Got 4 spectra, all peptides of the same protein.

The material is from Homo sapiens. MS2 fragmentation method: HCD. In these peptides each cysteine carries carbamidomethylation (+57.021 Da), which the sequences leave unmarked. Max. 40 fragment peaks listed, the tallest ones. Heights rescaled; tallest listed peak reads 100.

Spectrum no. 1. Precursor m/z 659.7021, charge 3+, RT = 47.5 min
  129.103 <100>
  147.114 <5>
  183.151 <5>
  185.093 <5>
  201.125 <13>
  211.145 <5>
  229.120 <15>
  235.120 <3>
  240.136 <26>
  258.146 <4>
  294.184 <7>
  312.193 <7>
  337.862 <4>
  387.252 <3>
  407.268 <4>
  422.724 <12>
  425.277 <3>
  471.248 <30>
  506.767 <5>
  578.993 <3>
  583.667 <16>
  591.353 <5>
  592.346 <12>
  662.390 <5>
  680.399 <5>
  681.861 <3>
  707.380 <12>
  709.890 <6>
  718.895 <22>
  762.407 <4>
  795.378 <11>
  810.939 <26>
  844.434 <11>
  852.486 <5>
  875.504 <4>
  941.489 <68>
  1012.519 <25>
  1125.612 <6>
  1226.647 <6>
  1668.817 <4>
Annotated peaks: y1 (147.114) | y5 (592.346) | y6 (707.380) | y7 (844.434) | y7(2+) (422.724) | y8 (941.489) | y8(2+) (471.248) | y9 (1012.519) | y9(2+) (506.767) | y10 (1125.612) | y11 (1226.647) | y13(2+) (718.895) | y14(2+) (762.407) | y15(2+) (810.939) | y16(3+) (583.667) | b2 (229.120) | b8 (852.486) | y1-H2O (129.103) | y13-H2O(2+) (709.890) | a2 (201.125) | int(PL-CO) (183.151) | int(PS) (185.093) | int(PL) (211.145) | int(PH) (235.120) | int(EK-H2O) (240.136) | int(EK) (258.146) | int(PLT-H2O) (294.184) | int(PLT) (312.193) | int(PLTL) (425.277)
Leading candidate: VEKPSPLTLAPHDFANIK - 0.99

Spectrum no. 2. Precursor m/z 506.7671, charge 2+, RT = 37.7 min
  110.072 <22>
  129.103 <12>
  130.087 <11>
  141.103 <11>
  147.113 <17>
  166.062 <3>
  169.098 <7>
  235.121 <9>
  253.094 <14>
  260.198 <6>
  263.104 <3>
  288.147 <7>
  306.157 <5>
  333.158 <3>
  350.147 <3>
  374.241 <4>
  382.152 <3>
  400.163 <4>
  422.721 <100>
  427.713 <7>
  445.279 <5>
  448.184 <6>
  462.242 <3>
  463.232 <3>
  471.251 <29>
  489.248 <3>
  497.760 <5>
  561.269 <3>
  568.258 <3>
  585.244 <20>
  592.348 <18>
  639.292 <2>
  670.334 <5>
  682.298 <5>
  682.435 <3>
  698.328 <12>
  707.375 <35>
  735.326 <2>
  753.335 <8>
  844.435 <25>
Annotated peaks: y1 (147.113) | y2 (260.198) | y3 (374.241) | y4 (445.279) | y5 (592.348) | y6 (707.375) | y7 (844.435) | y7(2+) (422.721) | y8(2+) (471.251) | b2 (169.098) | b3 (306.157) | b5 (568.258) | b6 (639.292) | b7 (753.335) | y1-H2O (129.103) | y1-NH3 (130.087) | y8-H2O(2+) (462.242) | b3-H2O (288.147) | b7-H2O (735.326) | a2 (141.103) | p-H2O(2+) (497.760) | int(PH) (235.121) | int(HD) (253.094) | int(DF) (263.104) | int(FAN) (333.158) | int(PHD) (350.147) | int(HDF) (400.163) | int(DFAN) (448.184) | int(PHDFAN) (682.298) | Imm-H (110.072)
Leading candidate: APHDFANIK - 0.99

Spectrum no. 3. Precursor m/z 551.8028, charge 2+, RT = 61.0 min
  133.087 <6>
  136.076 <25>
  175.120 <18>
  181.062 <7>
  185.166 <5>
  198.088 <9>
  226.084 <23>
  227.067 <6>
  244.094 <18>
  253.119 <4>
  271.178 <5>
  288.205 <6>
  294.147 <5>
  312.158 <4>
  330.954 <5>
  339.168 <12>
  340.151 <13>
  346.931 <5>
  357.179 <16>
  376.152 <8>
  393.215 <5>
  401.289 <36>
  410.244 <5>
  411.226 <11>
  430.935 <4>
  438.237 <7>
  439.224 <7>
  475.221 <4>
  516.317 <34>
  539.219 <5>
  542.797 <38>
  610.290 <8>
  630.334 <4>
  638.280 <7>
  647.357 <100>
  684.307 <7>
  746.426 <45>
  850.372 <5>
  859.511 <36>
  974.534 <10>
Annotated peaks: y1 (175.120) | y2 (288.205) | y3 (401.289) | y4 (516.317) | y5 (647.357) | y6 (746.426) | y7 (859.511) | y8 (974.534) | b2 (244.094) | b3 (357.179) | y2-NH3 (271.178) | y5-NH3 (630.334) | b2-H2O (226.084) | b2-NH3 (227.067) | b3-H2O (339.168) | b3-NH3 (340.151) | b4-H2O (438.237) | b4-NH3 (439.224) | b6-H2O (684.307) | p-H2O(2+) (542.797)
Leading candidate: QDLVMDILR - 0.99

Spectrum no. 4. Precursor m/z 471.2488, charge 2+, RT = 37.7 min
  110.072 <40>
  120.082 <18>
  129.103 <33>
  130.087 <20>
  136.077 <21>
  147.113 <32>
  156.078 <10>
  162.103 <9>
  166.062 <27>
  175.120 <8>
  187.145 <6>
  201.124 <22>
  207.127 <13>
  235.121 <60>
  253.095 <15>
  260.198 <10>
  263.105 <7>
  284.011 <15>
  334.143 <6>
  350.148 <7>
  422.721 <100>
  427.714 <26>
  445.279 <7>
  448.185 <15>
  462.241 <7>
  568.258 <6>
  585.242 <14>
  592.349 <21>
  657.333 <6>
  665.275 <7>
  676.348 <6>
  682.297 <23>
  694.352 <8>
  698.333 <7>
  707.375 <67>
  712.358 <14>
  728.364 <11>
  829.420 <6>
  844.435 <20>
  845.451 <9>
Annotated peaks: y1 (147.113) | y2 (260.198) | y4 (445.279) | y5 (592.349) | y6 (707.375) | y7 (844.435) | y7(2+) (422.721) | b2 (235.121) | b3 (350.148) | b5 (568.258) | b6 (682.297) | y1-H2O (129.103) | y1-NH3 (130.087) | b6-NH3 (665.275) | a2 (207.127) | p-H2O(2+) (462.241) | int(HD) (253.095) | int(DF) (263.105) | int(DFA) (334.143) | int(DFAN) (448.185) | Imm-H (110.072) | Imm-F (120.082)
Leading candidate: PHDFANIK - 0.99

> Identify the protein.
Coatomer subunit beta (COPB1, P53618).

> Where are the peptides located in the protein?
QDLVMDILR (319-327), VEKPSPLTLAPHDFANIK (769-786), APHDFANIK (778-786), PHDFANIK (779-786).

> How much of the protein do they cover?
Residues covered: 27; residues in the protein: 953; coverage: 3%.